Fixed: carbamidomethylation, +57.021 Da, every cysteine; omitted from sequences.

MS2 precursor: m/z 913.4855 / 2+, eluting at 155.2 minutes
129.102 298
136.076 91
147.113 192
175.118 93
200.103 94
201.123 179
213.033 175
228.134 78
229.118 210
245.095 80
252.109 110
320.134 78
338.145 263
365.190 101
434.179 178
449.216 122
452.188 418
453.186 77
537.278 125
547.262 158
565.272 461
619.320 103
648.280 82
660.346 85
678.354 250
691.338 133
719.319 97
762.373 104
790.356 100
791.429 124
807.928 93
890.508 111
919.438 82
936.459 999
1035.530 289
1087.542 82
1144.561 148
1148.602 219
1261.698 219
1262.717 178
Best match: EAHNIIIVPGYGLCAAK
Assignment confidence: almost certain, 99%
Modifications: only the fixed ones
Elemental formula: C82H132N22O23S
Monoisotopic mass: 1824.9556 Da
Source protein: NAD(P) transhydrogenase, mitochondrial isoform X1 (nnt, A0AC58I8H8)
Organism: Danio rerio
Precursor neutral mass: 1824.956 Da
Residues whose order the peaks leave open: E1-H3, P9-Y11, G12-L13, C14-A16
Fragment ions:
ion	m/z
y1-H2O	129.102
imm(Y)	136.076
y1	147.113
y2-NH3	201.123
internal NI	228.134
internal HN	252.109
b3-H2O	320.134
b3	338.145
internal HNI	365.190
b4-H2O	434.179
y4	449.216
b4	452.188
a5	537.278
b5-H2O	547.262
b5	565.272
y6	619.320
internal PGYGLC	648.280
b6-H2O	660.346
b6	678.354
b8	890.508
y9-NH3	919.438
y9	936.459
y10	1035.530
y11	1148.602
y12	1261.698

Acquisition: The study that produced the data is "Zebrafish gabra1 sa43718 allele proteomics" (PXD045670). Species of origin: Danio rerio. The enzyme used for digestion was trypsin. The experiment used Q Exactive as its mass spectrometer.